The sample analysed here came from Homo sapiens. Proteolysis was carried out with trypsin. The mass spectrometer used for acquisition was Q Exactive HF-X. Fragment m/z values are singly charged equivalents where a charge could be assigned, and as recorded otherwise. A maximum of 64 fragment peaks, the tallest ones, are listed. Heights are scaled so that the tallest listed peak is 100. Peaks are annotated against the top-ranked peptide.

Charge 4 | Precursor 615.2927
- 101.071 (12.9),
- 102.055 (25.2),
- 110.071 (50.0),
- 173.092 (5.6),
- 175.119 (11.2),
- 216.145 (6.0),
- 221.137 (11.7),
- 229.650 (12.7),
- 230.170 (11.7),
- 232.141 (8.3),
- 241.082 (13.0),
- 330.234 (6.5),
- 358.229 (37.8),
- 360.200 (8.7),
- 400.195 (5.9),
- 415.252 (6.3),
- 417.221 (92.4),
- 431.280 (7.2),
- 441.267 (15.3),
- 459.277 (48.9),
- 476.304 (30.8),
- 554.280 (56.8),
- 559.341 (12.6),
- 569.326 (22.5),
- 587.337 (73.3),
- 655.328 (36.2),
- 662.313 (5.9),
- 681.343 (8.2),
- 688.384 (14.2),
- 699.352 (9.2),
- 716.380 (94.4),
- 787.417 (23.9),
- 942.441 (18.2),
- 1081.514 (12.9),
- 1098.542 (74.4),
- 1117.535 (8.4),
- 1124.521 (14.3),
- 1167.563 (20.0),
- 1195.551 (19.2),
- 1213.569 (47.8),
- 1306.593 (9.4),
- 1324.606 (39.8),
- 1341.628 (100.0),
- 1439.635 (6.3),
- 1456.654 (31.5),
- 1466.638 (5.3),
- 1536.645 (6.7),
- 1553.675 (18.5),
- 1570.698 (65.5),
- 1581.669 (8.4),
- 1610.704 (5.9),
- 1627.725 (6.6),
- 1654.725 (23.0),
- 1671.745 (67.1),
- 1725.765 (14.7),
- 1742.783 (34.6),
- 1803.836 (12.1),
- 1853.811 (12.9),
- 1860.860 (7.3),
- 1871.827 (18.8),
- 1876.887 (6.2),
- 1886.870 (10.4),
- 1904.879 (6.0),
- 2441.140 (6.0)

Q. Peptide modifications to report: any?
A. Yes, report a TMT 6/10/11-plex tag on the N-terminus and deamidation on N10.

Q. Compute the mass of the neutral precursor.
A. First m/z − 1.00728, then × 4: 2457.142 Da.

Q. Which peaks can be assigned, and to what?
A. 175.119 (y1 +R) | 232.141 (y2 +G) | 360.200 (y3 +Q) | 417.221 (y4 +G) | 554.280 (y5 +H) | 655.328 (y6 +T) | 942.441 (y9 +GTE) | 1098.542 (y10 +R) | 1213.569 (y11 +N(+0.98)) | 1341.628 (y12 +Q) | 1456.654 (y13 +D) | 1570.698 (y14 +N) | 1671.745 (y15 +T) | 1742.783 (y16 +A) | 1871.827 (y17 +E) | 358.229 (b1 +(+229.16)-Q) | 459.277 (b2 +T) | 587.337 (b3 +Q) | 716.380 (b4 +E) | 787.417 (b5 +A) | 1117.535 (b8 +TND) | 1803.836 (b14) | 1904.879 (b15 +T) | 400.195 (y4-17) | 1081.514 (y10-17) | 1195.551 (y11-18) | 1324.606 (y12-17) | 662.313 (y12-18^2+) | 1439.635 (y13-17) | 1553.675 (y14-17) | 1654.725 (y15-17) | 1725.765 (y16-17) | 1853.811 (y17-18) | 441.267 (b2-18) | 569.326 (b3-18) | 699.352 (b4-17) | 1886.870 (b15-18) | 330.234 (a1) | 431.280 (a2) | 559.341 (a3) | 688.384 (a4) | 1876.887 (a15) | 173.092 (internal AT) | 101.071 (imm(Q)) | 102.055 (imm(E)) | 110.071 (imm(H)) | 230.170 (tag ion)

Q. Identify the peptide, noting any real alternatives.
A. (+229.16)-QTQEATNDQN(+0.98)RGTETHGQGR
Match confidence: 0.98
Close rivals: none close

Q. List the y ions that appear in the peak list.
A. y1, y2, y3, y4, y5, y6, y9, y10, y11, y12, y13, y14, y15, y16 and y17.

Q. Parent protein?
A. Cornulin (CRNN, Q9UBG3), residues 256 to 275.

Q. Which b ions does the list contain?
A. b1, b2, b3, b4, b5, b8, b14 and b15.

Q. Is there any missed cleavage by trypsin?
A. Missed cleavages: 1; C-terminal to R11.